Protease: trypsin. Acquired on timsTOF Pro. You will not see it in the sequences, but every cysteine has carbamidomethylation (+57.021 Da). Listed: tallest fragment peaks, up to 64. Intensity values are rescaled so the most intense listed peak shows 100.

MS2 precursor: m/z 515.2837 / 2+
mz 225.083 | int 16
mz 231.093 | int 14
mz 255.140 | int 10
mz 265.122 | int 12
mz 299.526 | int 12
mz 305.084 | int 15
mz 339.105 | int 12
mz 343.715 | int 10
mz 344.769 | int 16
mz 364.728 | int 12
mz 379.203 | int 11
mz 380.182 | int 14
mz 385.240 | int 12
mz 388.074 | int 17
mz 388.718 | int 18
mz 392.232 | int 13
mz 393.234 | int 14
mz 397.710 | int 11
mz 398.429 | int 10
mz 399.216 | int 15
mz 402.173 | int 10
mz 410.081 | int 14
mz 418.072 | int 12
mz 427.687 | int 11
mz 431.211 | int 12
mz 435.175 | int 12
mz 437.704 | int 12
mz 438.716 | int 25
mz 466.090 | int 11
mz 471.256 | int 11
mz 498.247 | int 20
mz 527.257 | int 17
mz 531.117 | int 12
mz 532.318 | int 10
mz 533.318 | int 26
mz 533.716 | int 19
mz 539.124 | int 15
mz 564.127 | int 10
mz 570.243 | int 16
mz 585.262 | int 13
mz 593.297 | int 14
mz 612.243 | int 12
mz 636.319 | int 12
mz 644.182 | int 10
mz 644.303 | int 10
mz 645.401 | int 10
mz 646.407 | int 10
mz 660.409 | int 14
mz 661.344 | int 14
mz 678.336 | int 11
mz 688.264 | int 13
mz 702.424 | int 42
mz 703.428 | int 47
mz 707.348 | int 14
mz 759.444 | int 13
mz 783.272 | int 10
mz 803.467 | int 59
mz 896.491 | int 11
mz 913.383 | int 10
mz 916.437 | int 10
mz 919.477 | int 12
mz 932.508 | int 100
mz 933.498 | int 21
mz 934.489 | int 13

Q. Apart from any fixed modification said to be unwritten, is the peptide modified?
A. No, none to report.

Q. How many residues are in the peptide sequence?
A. The peptide has 9 residues.

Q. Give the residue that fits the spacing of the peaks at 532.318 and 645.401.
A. The gap is 113.083, which matches leucine or isoleucine (L/I), residue mass 113.084.

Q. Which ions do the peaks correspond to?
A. 532.318: y4 | 645.401: y5 | 702.424: y6 | 803.467: y7 | 932.508: y8 | 498.247: b5 | 255.140: y2-NH3 | 393.234: y7-H2O++ | 385.240: int TGLL

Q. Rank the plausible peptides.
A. PETGLLFPR (confidence 99%)

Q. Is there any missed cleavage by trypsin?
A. Count: 0.